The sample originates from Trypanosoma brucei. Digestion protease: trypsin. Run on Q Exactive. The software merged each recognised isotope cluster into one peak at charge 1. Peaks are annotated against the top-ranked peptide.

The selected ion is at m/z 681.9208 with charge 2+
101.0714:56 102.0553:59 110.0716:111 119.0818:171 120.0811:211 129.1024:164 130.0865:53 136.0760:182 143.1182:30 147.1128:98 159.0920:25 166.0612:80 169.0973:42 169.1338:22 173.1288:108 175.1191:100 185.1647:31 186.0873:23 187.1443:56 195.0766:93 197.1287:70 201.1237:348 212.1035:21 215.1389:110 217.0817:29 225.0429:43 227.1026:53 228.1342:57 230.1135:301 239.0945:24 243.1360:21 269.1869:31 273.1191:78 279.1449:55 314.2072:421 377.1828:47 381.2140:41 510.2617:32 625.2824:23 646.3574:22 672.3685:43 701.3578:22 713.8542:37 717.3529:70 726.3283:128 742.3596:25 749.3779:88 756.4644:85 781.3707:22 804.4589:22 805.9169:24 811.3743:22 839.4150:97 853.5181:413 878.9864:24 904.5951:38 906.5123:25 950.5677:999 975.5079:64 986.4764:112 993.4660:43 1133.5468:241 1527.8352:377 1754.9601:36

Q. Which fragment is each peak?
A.
147.11	y1
756.46	y7
853.52	y8
950.57	y9
201.12	b2
314.21	b3
129.10	y1-H2O
130.09	y1-NH3
173.13	a2
101.07	immonium Q

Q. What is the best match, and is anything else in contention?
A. {"SLIVPPPSAIQLK": 0.99}

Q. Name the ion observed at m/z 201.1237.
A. The identity of the m/z 201.1237 peak is b2: the first 2 residues (SL), charge 1+.

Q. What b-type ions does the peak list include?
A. b2 and b3.

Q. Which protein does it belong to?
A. MEX67-like NTF2-like domain-containing protein (Tb11.22.0004, Q386S2), residues 56 to 68.

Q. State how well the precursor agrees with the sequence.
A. Compared with the calculated m/z (681.9214), the error amounts to -0.9 ppm.